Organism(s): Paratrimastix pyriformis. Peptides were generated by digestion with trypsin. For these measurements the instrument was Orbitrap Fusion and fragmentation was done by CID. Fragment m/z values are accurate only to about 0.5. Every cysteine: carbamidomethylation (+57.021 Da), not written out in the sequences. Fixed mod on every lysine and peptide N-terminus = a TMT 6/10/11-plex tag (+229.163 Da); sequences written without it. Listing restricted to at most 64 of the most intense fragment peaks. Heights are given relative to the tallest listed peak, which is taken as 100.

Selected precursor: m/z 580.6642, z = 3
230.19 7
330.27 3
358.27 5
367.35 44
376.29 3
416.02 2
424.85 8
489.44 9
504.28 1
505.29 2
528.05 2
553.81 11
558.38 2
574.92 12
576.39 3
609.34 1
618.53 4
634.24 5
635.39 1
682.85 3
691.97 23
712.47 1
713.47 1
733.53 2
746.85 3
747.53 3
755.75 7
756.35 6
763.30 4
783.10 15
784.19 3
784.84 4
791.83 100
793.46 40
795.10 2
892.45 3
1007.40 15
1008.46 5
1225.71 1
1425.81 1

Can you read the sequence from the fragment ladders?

Converting the precursor at m/z 580.6642 (3+) to neutral mass gives 1738.971 Da.

Take a proton (1.007) as the start and read the b series from the N-terminus:
b2 505.29: +504.28 = perhaps C(+57.02) + D, or F + Q, or M(+15.99) + Q, after taking off the terminal +229.16 (order unknown)
b3 634.24: +128.95 = E
b4 763.30: +129.06 = E
b5 892.45: +129.15 = E
b6 1007.40: +114.95 = D
(MH+ - H2O) less the final b ion: 714.57 = maybe K(+229.16) + K(+229.16)

These steps get as far as {504.28}EEED{714.57}, leaving the gaps open.

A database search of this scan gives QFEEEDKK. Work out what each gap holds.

504.28 = (tmt)-QF (calculated 504.290)
714.57 = K(tmt)K(tmt) (calculated 714.516)
Calculated mass 1738.971 Da; observed 1738.971 Da.

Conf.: 0.99
Peak annotations: 330.27 a1+, 367.35 y2++, 376.29 y1+, 424.85 y3++, 489.44 y4++, 505.29 b2+, 553.81 y5++, 574.92 precursor-H2O+++, 618.53 y6++, 634.24 b3+, 635.39 b3+ 13C, 691.97 y7++, 733.53 y2+, 763.30 b4+, 892.45 b5+, 1007.40 b6+, 1008.46 b6+ 13C